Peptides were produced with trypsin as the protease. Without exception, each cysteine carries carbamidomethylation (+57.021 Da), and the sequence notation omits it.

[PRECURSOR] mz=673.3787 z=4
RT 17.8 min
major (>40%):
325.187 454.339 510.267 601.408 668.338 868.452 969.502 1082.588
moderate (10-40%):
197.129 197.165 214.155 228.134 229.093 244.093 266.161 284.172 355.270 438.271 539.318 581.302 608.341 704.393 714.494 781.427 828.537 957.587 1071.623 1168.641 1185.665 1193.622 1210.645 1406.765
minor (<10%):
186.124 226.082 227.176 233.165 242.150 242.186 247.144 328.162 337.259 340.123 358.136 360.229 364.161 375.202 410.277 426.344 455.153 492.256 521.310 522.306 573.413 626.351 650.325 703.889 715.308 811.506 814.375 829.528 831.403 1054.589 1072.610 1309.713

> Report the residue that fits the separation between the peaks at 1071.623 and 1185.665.
Observed 114.042, residue mass 114.043, matched to asparagine (N).

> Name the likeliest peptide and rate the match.
KLIVFLNENNVPVQLTSISAPEHK
Confidence: 0.99

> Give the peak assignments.
internal VP 197.129 | internal QL-CO 214.155 | internal NE-H2O 226.082 | internal LI 227.176 | internal LN 228.134 | internal NN 229.093 | internal QL 242.150 | b2+ 242.186 | internal NE 244.093 | internal VF 247.144 | y2-H2O+ 266.161 | y2+ 284.172 | internal PVQ 325.187 | internal NNV 328.162 | b3-H2O+ 337.259 | internal NEN-H2O 340.123 | b3+ 355.270 | internal NEN 358.136 | internal IVF 360.229 | internal PEH 364.161 | internal FLN 375.202 | a4+ 426.344 | internal PVQL 438.271 | b4+ 454.339 | y4-H2O+ 492.256 | y4+ 510.267 | internal PVQLT 539.318 | a5+ 573.413 | y5+ 581.302 | b5+ 601.408 | internal PVQLTS 626.351 | y6-H2O+ 650.325 | y6+ 668.338 | y13++ 703.889 | y13++ M+1 704.393 | b6+ 714.494 | y7+ 781.427 | b7-NH3+ 811.506 | b7+ 828.537 | y8+ 868.452 | b8+ 957.587 | y9+ 969.502 | b9-NH3+ 1054.589 | b9+ 1071.623 | y10+ 1082.588 | b10-NH3+ 1168.641 | b10+ 1185.665 | y11-NH3+ 1193.622 | y11+ 1210.645 | y12+ 1309.713 | y13+ 1406.765

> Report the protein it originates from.
Bacterial non-heme ferritin (ftnA, P52093, Helicobacter pylori), residues 56 to 79.

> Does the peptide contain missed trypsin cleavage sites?
1: after K1.